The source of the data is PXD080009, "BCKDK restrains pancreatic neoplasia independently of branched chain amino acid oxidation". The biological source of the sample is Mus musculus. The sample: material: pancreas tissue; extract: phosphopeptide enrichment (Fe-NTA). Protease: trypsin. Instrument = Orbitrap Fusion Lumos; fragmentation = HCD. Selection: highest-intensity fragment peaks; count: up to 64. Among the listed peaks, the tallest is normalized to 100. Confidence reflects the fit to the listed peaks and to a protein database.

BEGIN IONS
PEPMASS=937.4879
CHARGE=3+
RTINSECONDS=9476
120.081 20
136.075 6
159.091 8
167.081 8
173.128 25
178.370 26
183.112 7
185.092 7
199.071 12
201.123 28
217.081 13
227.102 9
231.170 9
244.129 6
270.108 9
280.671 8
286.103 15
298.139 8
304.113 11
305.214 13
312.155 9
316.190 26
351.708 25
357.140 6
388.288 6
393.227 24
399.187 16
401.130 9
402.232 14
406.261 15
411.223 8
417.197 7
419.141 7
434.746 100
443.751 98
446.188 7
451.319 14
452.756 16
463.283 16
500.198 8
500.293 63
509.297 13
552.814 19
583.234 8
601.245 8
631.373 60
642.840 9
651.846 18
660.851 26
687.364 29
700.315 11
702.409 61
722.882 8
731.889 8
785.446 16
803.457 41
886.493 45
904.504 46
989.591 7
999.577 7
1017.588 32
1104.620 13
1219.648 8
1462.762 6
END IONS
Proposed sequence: [TMTpro]-TGPAATTLSDTAAAESLVDSSEVTVI
Estimated confidence: 90%
Calculated monoisotopic mass: 2809.4405 Da
Bond coverage: 11 of 25
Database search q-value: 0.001
Observed mass: 2809.442 Da
Peptide ends: one end was not made by the enzyme
Order not fixed by the main ion series: P3-A4, T11-A13, A14-T24, V25-I26
Explained peaks: 231.170 [y2] | 406.261 [b1] | 463.283 [b2] | 631.373 [b4] | 702.409 [b5] | 803.457 [b6] | 904.504 [b7] | 1017.588 [b8] | 1104.620 [b9] | 1219.648 [b10] | 1462.762 [b13] | 785.446 [b6-H2O] | 886.493 [b7-H2O] | 999.577 [b8-H2O] | 989.591 [a8] | 244.129 [internal AAT] | 286.103 [internal SDT-H2O] | 304.113 [internal SDT] | 417.197 [internal TLSD] | 419.141 [internal DSSE] | 305.214 [cleaved tag]